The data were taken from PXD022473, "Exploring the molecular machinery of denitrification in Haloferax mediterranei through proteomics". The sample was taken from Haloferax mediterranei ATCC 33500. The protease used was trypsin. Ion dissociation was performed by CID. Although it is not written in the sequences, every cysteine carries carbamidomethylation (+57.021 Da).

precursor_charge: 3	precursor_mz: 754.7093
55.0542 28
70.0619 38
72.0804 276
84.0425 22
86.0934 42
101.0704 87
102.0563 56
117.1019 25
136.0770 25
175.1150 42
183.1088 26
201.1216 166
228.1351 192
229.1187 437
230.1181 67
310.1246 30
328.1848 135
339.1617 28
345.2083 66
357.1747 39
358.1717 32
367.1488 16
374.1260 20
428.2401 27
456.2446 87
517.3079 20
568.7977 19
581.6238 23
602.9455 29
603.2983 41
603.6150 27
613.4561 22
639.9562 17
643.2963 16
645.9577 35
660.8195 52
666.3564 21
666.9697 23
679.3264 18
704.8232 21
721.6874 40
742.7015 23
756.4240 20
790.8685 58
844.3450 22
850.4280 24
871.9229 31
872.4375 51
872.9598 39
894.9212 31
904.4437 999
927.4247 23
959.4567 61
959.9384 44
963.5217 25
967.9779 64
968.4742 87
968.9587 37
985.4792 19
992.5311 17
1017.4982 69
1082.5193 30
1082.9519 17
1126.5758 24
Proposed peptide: VEVQPEM[Oxidation]IGHYLGEFQLTR
Match probability: 90%
Modifications: oxidation on M7
Chemical formula: C101H156N26O31S
Calculated monoisotopic mass: 2261.1151 Da
Backbone bonds with an ion: 8 of 18
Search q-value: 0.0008
Source protein: Small ribosomal subunit protein uS19 (rps19, I3R7Q5)
Protein positions: 100-118
Order not shown by the fragments: P5-H10, G13-F15, Q16-R19
Annotated peaks:
| m/z | ion |
|---|---|
| 72.08 | imm(V) |
| 86.09 | imm(L/I) |
| 101.07 | imm(Q) |
| 136.08 | imm(Y) |
| 201.12 | a2+ |
| 229.12 | b2+ |
| 328.18 | b3+ |
| 357.17 | internal EVQ |
| 456.24 | b4+ |
| 517.31 | y4+ |
| 721.69 | y18+++ |
| 790.87 | b14-H2O++ |
| 850.43 | y7+ |
| 959.46 | y16-NH3++ |
| 963.52 | y8+ |
| 967.98 | y16++ |
| 968.47 | y16++ iso1 |
| 985.48 | b17-NH3++ |
| 1017.50 | y17++ |
| 1126.58 | y9+ |